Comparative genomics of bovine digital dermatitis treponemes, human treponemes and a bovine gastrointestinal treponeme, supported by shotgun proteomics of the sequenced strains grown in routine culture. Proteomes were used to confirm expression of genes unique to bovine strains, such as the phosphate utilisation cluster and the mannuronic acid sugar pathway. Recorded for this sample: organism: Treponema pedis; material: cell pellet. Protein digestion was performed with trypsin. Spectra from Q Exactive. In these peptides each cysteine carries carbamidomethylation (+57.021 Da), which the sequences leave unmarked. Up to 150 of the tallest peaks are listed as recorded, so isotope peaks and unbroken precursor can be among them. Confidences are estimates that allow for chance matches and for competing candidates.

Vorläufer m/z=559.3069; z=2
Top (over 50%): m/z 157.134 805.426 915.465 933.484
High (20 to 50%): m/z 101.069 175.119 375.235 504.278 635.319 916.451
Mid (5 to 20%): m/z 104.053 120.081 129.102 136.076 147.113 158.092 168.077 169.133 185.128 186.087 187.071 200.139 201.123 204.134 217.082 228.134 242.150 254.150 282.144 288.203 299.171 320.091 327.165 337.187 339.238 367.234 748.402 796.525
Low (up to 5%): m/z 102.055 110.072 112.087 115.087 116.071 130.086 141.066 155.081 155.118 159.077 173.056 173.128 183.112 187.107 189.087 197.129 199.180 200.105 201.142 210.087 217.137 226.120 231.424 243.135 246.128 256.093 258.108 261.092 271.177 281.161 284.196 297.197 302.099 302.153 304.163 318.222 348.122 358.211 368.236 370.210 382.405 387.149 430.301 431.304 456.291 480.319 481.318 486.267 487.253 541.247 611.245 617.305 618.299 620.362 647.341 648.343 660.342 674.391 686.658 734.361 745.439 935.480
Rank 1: AIQGLMESLR
Posterior probability: 99%
Modified residues: none; Formula: C47H84N14O15S; Calculated monoisotopic mass: 1116.5961 Da; Matched intensity: 68%; Stretches of unproven order: A1-I2
Assignments: 102.055 -> Imm-E | 104.053 -> Imm-M | 112.087 -> Imm-R-NH3 | 157.134 -> a(2) | 158.092 -> y(1)-NH3 | 173.128 -> int. SL-CO | 175.119 -> y(1) | 183.112 -> int. SL-H2O | 185.128 -> b(2) | 186.087 -> int. QG | 189.087 -> int. ES-CO | 201.123 -> int. SL | 217.082 -> int. ES | 242.150 -> int. IQ | 261.092 -> int. ME | 271.177 -> y(2)-NH3 | 288.203 -> y(2) | 299.171 -> int. IQG | 302.153 -> int. GLM | 348.122 -> int. MES | 358.211 -> y(3)-NH3 | 370.210 -> b(4) | 375.235 -> y(3) | 486.267 -> y(4)-H2O | 487.253 -> y(4)-NH3 | 504.278 -> y(4) | 617.305 -> y(5)-H2O | 618.299 -> y(5)-NH3 | 635.319 -> y(5) | 748.402 -> y(6) | 805.426 -> y(7) | 915.465 -> y(8)-H2O | 916.451 -> y(8)-NH3 | 933.484 -> y(8)